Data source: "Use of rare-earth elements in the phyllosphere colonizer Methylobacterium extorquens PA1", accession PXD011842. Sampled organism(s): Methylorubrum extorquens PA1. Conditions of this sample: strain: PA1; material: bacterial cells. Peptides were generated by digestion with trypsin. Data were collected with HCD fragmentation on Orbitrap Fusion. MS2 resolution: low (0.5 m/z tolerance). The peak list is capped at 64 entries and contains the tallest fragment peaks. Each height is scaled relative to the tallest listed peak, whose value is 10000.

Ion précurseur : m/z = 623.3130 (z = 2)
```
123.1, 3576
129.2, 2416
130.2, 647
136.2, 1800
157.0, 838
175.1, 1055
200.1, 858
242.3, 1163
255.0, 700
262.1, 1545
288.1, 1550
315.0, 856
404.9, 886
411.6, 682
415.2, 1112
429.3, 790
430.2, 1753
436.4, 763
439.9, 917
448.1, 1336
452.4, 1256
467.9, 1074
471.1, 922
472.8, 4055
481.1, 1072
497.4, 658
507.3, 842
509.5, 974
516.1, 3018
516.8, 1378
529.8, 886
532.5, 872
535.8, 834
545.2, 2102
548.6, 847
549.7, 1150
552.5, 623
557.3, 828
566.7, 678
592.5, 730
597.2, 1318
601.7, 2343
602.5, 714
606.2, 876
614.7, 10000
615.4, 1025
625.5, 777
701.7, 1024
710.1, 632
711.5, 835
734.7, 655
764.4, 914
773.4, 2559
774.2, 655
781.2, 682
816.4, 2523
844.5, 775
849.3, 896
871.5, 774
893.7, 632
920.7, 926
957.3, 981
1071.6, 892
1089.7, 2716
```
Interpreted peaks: 175.1: y1 +R, 816.4: y7, 1089.7: y10 +TGD, 430.2: b4, 545.2: b5 +D, 773.4: b7 +VE, 844.5: b8 +A, 1071.6: b10 +IN, 157.0: y1-H2O, 129.2: a1, 614.7: p-H2O 2+, 774.2: b7 isotope
Candidate: RTGDDVEAINR
Confidence: very strong
Precursor mass error: +0.4 ppm | Bonds covered: 6 of 10 | Species: Methylorubrum extorquens | Measured neutral mass: 1244.611 Da